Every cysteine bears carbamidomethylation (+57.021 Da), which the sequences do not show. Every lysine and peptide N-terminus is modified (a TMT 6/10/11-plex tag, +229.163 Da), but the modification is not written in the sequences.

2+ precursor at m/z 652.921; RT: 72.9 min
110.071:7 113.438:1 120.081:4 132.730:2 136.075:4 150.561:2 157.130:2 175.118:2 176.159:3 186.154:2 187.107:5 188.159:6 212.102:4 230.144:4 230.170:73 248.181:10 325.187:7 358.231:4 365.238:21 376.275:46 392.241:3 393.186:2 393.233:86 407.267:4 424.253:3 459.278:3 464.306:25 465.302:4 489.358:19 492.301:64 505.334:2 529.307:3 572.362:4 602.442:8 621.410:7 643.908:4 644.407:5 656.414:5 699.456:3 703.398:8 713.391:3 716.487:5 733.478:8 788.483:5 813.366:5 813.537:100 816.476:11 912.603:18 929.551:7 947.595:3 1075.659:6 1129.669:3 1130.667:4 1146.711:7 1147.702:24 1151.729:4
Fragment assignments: 376.275 [y1 +K] | 489.358 [y2 +L] | 602.442 [y3 +L] | 716.487 [y4 +N] | 813.537 [y5 +P] | 407.267 [y5^2] | 912.603 [y6 +V] | 393.233 [b1 +Y] | 492.301 [b2 +V] | 703.398 [b4 +PN] | 816.476 [b5 +L] | 929.551 [b6 +L] | 699.456 [y4-NH3] | 365.238 [a1] | 464.306 [a2] | 788.483 [a5] | 643.908 [precursor-H2O^2] | 644.407 [precursor-NH3^2] | 212.102 [internal PN] | 325.187 [internal PNL] | 424.253 [internal VPNL] | 136.075 [imm Y] | 230.170 [intact tag]
Sequence: YVPNLLK (prob. 99%)
Modifications: only the fixed ones | Molecular formula: C57[13C]8H107N11[15N]2O14 | Calculated monoisotopic mass: 1303.8270 Da | Cleavages seen: 6 of 6

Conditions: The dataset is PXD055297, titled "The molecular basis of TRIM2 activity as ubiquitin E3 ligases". Species in the dataset: Homo sapiens and Mus musculus. Sample details: method: TMT isobaric labelling, high pH reversed-phase fractionation, nanoLC-MS/MS DDA; fraction: fraction 7. Proteins were proteolysed with trypsin. The experiment used HCD for fragmentation.